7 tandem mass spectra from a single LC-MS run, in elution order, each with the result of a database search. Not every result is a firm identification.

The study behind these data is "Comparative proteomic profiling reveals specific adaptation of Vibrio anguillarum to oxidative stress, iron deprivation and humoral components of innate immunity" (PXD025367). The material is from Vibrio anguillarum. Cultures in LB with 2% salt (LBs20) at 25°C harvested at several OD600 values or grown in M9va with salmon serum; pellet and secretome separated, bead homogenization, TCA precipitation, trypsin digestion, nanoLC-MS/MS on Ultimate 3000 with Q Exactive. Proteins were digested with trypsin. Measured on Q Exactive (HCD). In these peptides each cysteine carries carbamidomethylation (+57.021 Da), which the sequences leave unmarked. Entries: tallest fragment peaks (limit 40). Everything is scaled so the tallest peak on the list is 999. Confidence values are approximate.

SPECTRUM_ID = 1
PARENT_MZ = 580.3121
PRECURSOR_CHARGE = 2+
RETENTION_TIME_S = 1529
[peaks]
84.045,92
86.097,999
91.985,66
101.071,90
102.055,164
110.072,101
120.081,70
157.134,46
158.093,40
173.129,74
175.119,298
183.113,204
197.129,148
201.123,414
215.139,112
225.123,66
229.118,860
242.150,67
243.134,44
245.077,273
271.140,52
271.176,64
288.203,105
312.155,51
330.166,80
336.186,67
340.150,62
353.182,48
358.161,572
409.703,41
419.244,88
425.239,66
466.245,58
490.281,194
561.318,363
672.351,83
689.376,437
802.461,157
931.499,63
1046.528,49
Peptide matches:
1) LDEIQAAMLR | 99%
Monoisotopic mass: 1158.6067 Da; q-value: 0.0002; Order not fixed by the main ion series: none
Ions assigned: immonium L/I (86.097), b2 (229.118), b3 (358.161), y6 (689.376), a2 (201.123), y5 (561.318), y1 (175.119), internal DE (245.077), y4 (490.281), immonium E (102.055), y7 (802.461), internal EI-CO (215.139), y2 (288.203), immonium E-H2O (84.045), immonium Q (101.071), y3 (419.244), y6-NH3 (672.351), a3 (330.166), internal IQ (242.150), internal EI-H2O (225.123), y2-NH3 (271.176), y8 (931.499), b3-H2O (340.150), internal QAA (271.140), y9 (1046.528), internal EI (243.134), y1-NH3 (158.093)

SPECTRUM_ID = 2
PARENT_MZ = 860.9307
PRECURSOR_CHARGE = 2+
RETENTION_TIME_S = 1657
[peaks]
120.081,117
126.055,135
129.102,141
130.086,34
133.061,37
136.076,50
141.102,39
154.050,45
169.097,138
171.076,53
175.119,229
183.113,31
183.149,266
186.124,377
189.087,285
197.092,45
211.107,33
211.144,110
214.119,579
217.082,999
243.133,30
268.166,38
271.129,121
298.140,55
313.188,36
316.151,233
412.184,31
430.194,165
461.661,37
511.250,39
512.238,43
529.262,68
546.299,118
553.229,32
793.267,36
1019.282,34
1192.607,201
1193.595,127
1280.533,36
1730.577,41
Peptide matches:
1) SEVNVPLSFSDTAAQR | 90%
Monoisotopic mass: 1719.8428 Da; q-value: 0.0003; Order not fixed by the main ion series: S1-E2, P6-D11, T12-Q15
Ions assigned: b2 (217.082), internal VN (214.119), internal VN-CO (186.124), a2 (189.087), internal PL-CO (183.149), b3 (316.151), y1 (175.119), y11 (1192.607), b4 (430.194), y5 (546.299), immonium F (120.081), internal PL (211.144), b5 (529.262), b3-H2O (298.140), b5-NH3 (512.238), b5-H2O (511.250), internal VNV (313.188), b4-H2O (412.184)

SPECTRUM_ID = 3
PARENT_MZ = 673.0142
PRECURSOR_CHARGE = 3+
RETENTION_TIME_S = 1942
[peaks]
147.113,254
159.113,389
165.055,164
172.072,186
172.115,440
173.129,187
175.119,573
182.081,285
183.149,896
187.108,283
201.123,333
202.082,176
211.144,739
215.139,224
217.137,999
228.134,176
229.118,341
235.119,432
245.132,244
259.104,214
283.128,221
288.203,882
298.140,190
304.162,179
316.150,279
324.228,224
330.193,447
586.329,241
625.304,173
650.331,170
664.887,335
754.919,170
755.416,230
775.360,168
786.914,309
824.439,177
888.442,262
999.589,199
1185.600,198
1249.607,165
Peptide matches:
1) VSNGSPIIFDVTHSLQM(ox)R | 90%
Monoisotopic mass: 2016.0099 Da; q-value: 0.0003; Order not fixed by the main ion series: V1-S2, N3-S5, P6-I8, F9-V11, T12-H13, S14-M17
Ions assigned: y1 (175.119), a2 (159.113), y13(2+) (786.914), b2 (187.108), y7 (888.442), y5-CH4SO (586.329), y13-CH4SO(2+) iso1 (755.416), y10-CH4SO (1185.600), y7-CH4SO (824.439), y10(2+) (625.304), y5 (650.331), y13-CH4SO(2+) (754.919), y10 (1249.607)

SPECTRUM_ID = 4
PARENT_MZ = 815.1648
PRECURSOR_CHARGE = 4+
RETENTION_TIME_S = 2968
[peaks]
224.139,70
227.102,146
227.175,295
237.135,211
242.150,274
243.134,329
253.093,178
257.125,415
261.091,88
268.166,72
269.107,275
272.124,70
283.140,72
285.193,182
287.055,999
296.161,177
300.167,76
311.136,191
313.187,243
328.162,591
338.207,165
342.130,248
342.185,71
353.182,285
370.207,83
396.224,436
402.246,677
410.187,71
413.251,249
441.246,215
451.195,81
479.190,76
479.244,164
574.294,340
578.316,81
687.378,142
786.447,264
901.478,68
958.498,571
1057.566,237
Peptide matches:
1) AGAQLLEPIMHVDVFTPEDHVGDVIGDLNR | 90%
Monoisotopic mass: 3256.6187 Da; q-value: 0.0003; Order not fixed by the main ion series: A1-Q4, L6-H20, G26-D27, L28-R30
Ions assigned: y3 (402.246), b4 (328.162), y9 (958.498), internal GAQ (257.125), y5 (574.294), y7 (786.447), a5 (413.251), internal PED (342.130), internal AQL (313.187), y10 (1057.566), b5 (441.246), b4-NH3 (311.136), internal PIMH (479.244), y6 (687.378), internal GAQL (370.207), internal PIMHV (578.316), internal PEDH (479.190), a4 (300.167), internal PIM (342.185), internal VGD (272.124), y8 (901.478)

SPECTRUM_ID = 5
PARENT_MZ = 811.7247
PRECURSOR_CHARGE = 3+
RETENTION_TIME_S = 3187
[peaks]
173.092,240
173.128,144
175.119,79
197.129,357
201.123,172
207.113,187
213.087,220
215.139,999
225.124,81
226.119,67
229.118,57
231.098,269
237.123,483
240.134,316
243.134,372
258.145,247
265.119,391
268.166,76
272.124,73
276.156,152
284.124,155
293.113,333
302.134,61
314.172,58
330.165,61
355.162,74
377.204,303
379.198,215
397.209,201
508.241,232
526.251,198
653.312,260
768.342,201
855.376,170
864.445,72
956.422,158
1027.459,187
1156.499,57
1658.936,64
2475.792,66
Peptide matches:
1) ELATEVGSLLTYEATSDFETEK | 90%
Monoisotopic mass: 2432.1482 Da; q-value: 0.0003; Order not fixed by the main ion series: E1-L2, T4-Y12, F18-E19, E21-K22
Ions assigned: a2 (215.139), internal TY-CO (237.123), internal TY (265.119), b2 (243.134), internal YE (293.113), y3 (377.204), internal TE (231.098), y5 (653.312), y2-H2O (258.145), internal AT (173.092), internal TE-H2O (213.087), b4-H2O (397.209), y6 (768.342), b5-H2O (526.251), y9 (1027.459), internal SL (201.123), y7 (855.376), y8 (956.422), internal ATE-H2O (284.124), y2 (276.156), internal SL-CO (173.128), b2-H2O (225.124), internal TEV (330.165), internal ATE (302.134), b3 (314.172), y10 (1156.499), internal EV (229.118)

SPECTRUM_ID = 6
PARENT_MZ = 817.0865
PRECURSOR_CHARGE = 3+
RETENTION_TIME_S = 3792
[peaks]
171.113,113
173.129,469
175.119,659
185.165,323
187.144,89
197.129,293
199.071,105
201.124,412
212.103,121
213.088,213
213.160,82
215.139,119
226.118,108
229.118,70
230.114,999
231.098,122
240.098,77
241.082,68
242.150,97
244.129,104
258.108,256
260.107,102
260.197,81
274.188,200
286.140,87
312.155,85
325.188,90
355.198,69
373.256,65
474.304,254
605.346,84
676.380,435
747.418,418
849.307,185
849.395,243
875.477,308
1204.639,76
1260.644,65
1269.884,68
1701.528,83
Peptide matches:
1) LTQTGSLGEVMQESIQAAMTVVR | 90%
Monoisotopic mass: 2448.2352 Da; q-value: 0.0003; Order not fixed by the main ion series: L1-T2, Q3-Q12, E13-I15
Ions assigned: y1 (175.119), y6 (676.380), y7 (747.418), y8 (875.477), b2-H2O (197.129), y4 (474.304), y2 (274.188), b2 (215.139), b3-H2O (325.188), a2 (187.144), internal GEV (286.140), y5 (605.346), y11 (1204.639), y3 (373.256)

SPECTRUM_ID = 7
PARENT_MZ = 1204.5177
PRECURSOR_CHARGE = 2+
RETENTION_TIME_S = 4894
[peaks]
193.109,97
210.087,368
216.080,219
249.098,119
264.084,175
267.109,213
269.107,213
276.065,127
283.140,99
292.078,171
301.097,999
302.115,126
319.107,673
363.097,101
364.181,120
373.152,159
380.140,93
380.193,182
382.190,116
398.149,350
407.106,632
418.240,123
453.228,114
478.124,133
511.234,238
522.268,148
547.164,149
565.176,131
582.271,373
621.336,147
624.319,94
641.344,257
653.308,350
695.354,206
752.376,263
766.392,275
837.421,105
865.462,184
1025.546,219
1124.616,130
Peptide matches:
1) GTCMDCSDDEIVAAIEHMIAGL | 60%
Ions assigned: b3-H2O (301.097), b3 (319.107), internal CMD (407.106), internal EHM (398.149), y7-H2O (752.376), y6 (641.344), internal IEHM (511.234), y10 (1025.546), y8-H2O (865.462), internal IEH (380.193), b5-H2O (547.164), internal DCSD (478.124), b5 (565.176), y11 (1124.616), internal HMI (382.190), internal HMIA (453.228), internal DCS (363.097), internal EHM-H2O (380.140)